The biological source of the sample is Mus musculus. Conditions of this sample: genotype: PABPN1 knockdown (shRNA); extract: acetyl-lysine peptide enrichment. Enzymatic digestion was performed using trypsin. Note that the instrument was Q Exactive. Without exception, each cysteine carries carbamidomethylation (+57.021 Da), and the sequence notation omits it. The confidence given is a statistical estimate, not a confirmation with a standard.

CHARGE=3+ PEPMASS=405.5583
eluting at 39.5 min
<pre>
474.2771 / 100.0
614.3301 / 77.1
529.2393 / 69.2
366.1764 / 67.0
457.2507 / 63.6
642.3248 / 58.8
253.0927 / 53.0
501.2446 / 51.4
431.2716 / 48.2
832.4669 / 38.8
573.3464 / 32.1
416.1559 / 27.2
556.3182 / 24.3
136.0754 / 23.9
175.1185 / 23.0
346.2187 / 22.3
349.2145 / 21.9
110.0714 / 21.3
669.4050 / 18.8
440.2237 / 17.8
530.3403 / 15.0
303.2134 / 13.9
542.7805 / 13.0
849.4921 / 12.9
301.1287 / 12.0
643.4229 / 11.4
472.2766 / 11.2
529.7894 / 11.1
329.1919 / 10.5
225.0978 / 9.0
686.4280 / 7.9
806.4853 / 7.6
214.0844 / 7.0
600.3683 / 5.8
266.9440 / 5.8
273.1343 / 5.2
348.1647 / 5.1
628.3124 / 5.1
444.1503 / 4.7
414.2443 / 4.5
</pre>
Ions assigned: 175.1185 -> y1, 346.2187 -> y2, 474.2771 -> y3, 573.3464 -> y4, 686.4280 -> y5, 849.4921 -> y6, 366.1764 -> b3, 529.2393 -> b4, 642.3248 -> b5, 329.1919 -> y2-NH3, 457.2507 -> y3-NH3, 556.3182 -> y4-NH3, 669.4050 -> y5-NH3, 832.4669 -> y6-NH3, 542.7805 -> y8-NH3++, 348.1647 -> b3-H2O, 501.2446 -> a4, 614.3301 -> a5, 225.0978 -> int DH-CO, 253.0927 -> int DH, 273.1343 -> int HY-CO, 301.1287 -> int HY, 416.1559 -> int DHY, 110.0714 -> immonium H, 136.0754 -> immonium Y
Best match: IDHYIVQK(carb)R, 90%
PTMs: carbamylation on K8
Formula: C54H87N17O15
Share of listed intensity explained: 82%
Bond coverage: 6 of 8
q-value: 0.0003
Residues whose order the peaks leave open: I1-H3